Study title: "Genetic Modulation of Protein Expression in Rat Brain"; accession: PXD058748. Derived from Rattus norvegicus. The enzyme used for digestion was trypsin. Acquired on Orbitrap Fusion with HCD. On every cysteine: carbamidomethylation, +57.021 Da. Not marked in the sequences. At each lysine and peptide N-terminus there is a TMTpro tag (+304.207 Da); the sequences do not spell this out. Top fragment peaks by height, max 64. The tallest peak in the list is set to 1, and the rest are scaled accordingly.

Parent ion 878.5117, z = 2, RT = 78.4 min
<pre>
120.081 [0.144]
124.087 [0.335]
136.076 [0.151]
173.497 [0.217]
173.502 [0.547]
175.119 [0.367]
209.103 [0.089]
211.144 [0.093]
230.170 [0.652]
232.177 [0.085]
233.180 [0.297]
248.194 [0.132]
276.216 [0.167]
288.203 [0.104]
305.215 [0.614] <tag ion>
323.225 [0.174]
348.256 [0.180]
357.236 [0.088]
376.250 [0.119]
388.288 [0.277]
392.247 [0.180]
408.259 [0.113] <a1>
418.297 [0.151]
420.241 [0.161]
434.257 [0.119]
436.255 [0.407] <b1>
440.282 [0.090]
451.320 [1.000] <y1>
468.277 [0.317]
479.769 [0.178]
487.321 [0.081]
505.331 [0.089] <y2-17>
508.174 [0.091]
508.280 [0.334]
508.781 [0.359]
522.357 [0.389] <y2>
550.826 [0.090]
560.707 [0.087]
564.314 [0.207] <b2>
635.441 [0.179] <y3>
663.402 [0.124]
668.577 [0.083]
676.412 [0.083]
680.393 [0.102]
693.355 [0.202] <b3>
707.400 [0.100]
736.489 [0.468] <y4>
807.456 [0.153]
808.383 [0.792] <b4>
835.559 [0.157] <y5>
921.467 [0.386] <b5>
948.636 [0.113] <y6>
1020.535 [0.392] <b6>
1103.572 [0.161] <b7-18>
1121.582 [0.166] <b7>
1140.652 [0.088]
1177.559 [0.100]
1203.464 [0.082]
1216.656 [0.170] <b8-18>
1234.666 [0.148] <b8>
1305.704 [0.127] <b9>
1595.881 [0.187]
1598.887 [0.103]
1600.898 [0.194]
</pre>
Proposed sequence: MQEDLVTLAK - firm
Mods: only the fixed ones | Molecular formula: C65[13C]14H136N14[15N]4O23S | Calculated mass: 1755.0098 Da | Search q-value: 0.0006 | Source protein: Voltage-dependent calcium channel subunit alpha-2/delta-1 (Cacna2d1, P54290) | Organism: Rattus norvegicus | Observed mass: 1755.009 Da | Residues the ladder does not order: none